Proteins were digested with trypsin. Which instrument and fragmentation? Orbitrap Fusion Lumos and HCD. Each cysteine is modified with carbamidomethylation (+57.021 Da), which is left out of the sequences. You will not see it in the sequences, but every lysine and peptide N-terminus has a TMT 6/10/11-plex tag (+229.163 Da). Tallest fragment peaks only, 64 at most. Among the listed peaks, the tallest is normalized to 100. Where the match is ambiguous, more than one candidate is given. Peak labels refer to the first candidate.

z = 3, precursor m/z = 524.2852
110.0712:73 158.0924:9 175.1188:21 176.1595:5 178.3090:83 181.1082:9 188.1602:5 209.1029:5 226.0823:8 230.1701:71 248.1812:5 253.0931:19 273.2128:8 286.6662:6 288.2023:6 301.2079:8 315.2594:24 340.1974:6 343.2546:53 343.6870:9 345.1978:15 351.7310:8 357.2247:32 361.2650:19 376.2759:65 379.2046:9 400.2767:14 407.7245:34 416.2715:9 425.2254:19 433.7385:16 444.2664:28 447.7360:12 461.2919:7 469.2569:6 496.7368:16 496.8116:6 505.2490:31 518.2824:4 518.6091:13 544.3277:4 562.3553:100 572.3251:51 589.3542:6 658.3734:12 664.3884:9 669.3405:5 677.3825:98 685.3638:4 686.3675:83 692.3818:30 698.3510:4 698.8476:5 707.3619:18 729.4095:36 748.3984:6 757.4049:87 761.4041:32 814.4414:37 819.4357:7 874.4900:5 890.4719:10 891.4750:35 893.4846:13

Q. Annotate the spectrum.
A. 376.2759 (y(1)) | 562.3553 (y(2)) | 677.3825 (y(3)) | 814.4414 (y(4)) | 407.7245 (y(4)^2+) | 345.1978 (b(1)) | 444.2664 (b(2)) | 572.3251 (b(3)) | 686.3675 (b(4)) | 757.4049 (b(5)) | 447.7360 (b(6)^2+) | 505.2490 (b(7)^2+) | 669.3405 (b(4)-17) | 496.7368 (b(7)-17^2+) | 416.2715 (a(2)) | 544.3277 (a(3)) | 658.3734 (a(4)) | 729.4095 (a(5)) | 518.2824 (parent-18^3+) | 518.6091 (parent-17^3+) | 181.1082 (int AH-28) | 209.1029 (int AH) | 253.0931 (int HD) | 110.0712 (imm. H) | 230.1701 (cleaved tag)

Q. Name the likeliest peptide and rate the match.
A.
1. DVQNAHDWK (firm, 99%)

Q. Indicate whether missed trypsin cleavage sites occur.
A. No site was missed.